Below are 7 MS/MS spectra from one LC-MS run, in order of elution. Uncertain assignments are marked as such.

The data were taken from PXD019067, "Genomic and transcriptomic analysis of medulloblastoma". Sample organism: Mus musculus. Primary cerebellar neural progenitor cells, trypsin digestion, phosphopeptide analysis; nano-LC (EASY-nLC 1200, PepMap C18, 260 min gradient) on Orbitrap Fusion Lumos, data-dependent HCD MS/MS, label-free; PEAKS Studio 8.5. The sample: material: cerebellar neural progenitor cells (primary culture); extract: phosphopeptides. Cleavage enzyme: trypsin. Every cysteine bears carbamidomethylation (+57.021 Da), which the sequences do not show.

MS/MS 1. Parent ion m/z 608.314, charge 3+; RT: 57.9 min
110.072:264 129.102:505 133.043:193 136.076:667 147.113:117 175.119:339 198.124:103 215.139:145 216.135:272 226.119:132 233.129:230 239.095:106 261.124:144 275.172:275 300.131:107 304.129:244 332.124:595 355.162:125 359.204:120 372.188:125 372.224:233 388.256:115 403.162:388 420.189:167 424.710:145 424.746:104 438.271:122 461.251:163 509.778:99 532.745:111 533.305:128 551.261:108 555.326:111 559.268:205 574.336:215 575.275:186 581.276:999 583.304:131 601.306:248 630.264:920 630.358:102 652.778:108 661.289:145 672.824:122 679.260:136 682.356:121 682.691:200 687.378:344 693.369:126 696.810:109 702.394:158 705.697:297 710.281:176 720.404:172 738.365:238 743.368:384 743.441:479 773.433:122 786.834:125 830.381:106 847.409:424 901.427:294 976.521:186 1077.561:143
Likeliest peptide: EIVHIQAGQCGNQIGAK
Reliability: uncertain
Alternatives: EIVHLQAGQCGNQIGAK (outside chance)
These differ only by I and L, which have the same mass.
Observed mass: 1821.920 Da
Peak assignments for the leading candidate: 110.072 = imm. H; 129.102 = y1-H2O; 133.043 = imm. C(cam); 147.113 = y1; 215.139 = a2; 275.172 = y3; 300.131 = internal-GNQ; 388.256 = y4; 461.251 = b4-H2O; 574.336 = b5-H2O; 630.358 = y6; 687.378 = y7; 702.394 = b6-H2O; 720.404 = b6; 773.433 = b7-H2O; 830.381 = y8-NH3; 847.409 = y8; 976.521 = b9

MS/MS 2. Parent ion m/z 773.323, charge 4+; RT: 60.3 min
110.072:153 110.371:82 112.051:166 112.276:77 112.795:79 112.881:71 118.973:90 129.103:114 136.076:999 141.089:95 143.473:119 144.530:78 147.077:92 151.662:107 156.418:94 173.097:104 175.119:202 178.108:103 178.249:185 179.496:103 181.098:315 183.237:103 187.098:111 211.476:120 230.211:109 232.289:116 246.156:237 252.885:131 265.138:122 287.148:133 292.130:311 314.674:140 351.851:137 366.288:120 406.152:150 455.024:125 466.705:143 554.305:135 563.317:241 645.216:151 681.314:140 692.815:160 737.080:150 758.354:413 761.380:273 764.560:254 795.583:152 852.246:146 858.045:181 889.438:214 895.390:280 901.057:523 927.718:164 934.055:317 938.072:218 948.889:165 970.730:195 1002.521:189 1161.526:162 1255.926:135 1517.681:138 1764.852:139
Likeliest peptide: YQEDS(ph)DPERSDYEEHQLQKEEEAR
Reliability: outside chance
Alternatives: YQEDSDPERS(ph)DYEEHQLQKEEEAR (outside chance); YQEDSDPERSDY(ph)EEHQLQKEEEAR (outside chance)
Too few site-determining ions to place the modification firmly.
Observed mass: 3089.263 Da
Peak assignments for the leading candidate: 110.072 = imm. H; 136.076 = imm. Y; 175.119 = y1; 246.156 = y2; 292.130 = b2; 758.354 = y18^3; 761.380 = y6; 889.438 = y7; 1002.521 = y8

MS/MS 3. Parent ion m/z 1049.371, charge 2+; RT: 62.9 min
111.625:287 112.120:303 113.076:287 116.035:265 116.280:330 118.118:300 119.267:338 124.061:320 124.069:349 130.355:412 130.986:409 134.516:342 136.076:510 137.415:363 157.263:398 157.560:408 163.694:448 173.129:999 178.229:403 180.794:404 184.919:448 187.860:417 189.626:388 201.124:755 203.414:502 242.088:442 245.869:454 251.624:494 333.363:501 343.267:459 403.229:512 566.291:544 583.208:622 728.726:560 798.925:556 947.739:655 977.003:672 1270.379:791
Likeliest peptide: SLDSDES(ph)EDEDDDYQQK
Reliability: outside chance
Alternatives: SLDS(ph)DESEDEDDDYQQK (outside chance); S(ph)LDSDESEDEDDDYQQK (outside chance)
Too few site-determining ions to place the modification firmly.
Observed mass: 2096.727 Da
Peak assignments for the leading candidate: 136.076 = imm. Y; 173.129 = a2; 201.124 = b2; 403.229 = y3; 566.291 = y4

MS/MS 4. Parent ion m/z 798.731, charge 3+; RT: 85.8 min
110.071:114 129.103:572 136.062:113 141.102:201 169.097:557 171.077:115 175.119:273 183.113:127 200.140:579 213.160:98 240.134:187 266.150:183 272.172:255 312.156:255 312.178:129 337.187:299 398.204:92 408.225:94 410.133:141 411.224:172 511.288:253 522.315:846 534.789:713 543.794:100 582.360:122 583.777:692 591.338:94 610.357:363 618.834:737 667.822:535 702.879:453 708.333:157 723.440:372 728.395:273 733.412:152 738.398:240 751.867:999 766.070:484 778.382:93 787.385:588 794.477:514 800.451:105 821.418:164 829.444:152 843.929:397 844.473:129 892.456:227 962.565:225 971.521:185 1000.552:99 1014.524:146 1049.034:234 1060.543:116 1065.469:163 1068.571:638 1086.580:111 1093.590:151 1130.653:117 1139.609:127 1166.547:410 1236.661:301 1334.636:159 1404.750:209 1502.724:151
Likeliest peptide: AKS(ph)ELVLAPAPAPAATHS(ph)PLHR
Reliability: secure
Calculated mass: 2393.1658 Da
Explained intensity: 86%
Observed mass: 2393.171 Da
Peak assignments: 110.071 = imm. H; 141.102 = internal-AP-CO; 169.097 = internal-AP; 175.119 = y1; 183.113 = b2-NH3; 200.140 = b2; 213.160 = internal-LV; 240.134 = internal-APA; 266.150 = internal-PAP; 312.178 = y2; 337.187 = internal-APAP; 398.204 = b4-H3PO4; 408.225 = internal-PAPAA; 410.133 = internal-S(ph)EL; 511.288 = b5-H3PO4; 522.315 = y4; 534.789 = y10-H3PO4^2; 583.777 = y10^2; 591.338 = y5-H3PO4; 610.357 = b6-H3PO4; 618.834 = y12-H3PO4^2; 667.822 = y12^2; 702.879 = y14-H3PO4^2; 708.333 = b6; 723.440 = b7-H3PO4; 728.395 = y6-H3PO4; 738.398 = y15-H3PO4^2; 751.867 = y14^2; 766.070 = p-H3PO4^3; 778.382 = y15-H2O^2; 787.385 = y15^2; 794.477 = b8-H3PO4; 821.418 = b7; 829.444 = y7-H3PO4; 843.929 = y16^2; 844.473 = y17-H3PO4^2; 892.456 = b8; 962.565 = b10-H3PO4; 971.521 = y9-H3PO4; 1014.524 = y19^2; 1049.034 = y20-H3PO4^2; 1060.543 = b10; 1068.571 = y10-H3PO4; 1130.653 = b12-H3PO4; 1139.609 = y11-H3PO4; 1166.547 = y10; 1236.661 = y12-H3PO4; 1334.636 = y12; 1404.750 = y14-H3PO4; 1502.724 = y14

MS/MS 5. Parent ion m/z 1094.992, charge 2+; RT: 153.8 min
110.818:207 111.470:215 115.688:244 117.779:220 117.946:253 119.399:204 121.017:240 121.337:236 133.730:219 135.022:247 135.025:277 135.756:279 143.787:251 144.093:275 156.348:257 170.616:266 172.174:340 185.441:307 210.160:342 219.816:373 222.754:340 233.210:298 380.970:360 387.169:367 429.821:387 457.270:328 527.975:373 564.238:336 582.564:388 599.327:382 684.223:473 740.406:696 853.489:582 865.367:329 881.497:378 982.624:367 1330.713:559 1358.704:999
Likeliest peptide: RAEAQALLQDYVSTQS(ph)AEE
Reliability: outside chance
Alternatives: RAEAQALLQDYVST(ph)QSAEE (outside chance); RAEAQALLQDYVS(ph)TQSAEE (outside chance)
Too few site-determining ions to place the modification firmly.
Observed mass: 2187.969 Da
Peak assignments for the leading candidate: 740.406 = b7; 853.489 = b8; 1330.713 = a12; 1358.704 = b12

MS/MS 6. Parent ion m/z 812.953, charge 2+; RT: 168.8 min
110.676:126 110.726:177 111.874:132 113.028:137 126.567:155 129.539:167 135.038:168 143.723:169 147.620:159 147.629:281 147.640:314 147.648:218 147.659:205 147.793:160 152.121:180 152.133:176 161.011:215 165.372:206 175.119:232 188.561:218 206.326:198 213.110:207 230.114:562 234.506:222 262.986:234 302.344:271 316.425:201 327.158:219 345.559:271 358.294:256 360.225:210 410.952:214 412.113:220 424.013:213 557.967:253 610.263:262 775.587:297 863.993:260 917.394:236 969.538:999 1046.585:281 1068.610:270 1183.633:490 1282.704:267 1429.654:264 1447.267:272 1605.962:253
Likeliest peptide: TGAIVDVPVGEELLGR
Reliability: probable
Calculated mass: 1623.8832 Da
Explained intensity: 24%
Observed mass: 1623.891 Da
Peak assignments: 175.119 = y1; 230.114 = b3; 969.538 = y9; 1068.610 = y10; 1183.633 = y11; 1282.704 = y12

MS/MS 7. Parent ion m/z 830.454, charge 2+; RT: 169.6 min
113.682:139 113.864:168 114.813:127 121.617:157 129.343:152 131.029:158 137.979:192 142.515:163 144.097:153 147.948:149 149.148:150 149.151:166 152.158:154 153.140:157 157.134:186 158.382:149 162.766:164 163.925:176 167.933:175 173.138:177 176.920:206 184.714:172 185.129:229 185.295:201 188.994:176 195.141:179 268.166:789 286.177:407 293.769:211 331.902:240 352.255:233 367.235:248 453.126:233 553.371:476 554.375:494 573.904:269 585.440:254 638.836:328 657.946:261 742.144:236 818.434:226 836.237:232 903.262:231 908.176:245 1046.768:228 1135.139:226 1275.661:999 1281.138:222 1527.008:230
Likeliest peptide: ALTVPELTQQVFDAK
Reliability: uncertain
Observed mass: 1658.893 Da
Peak assignments: 157.134 = a2; 185.129 = b2; 268.166 = b3-H2O; 286.177 = b3; 367.235 = b4-H2O; 1275.661 = y11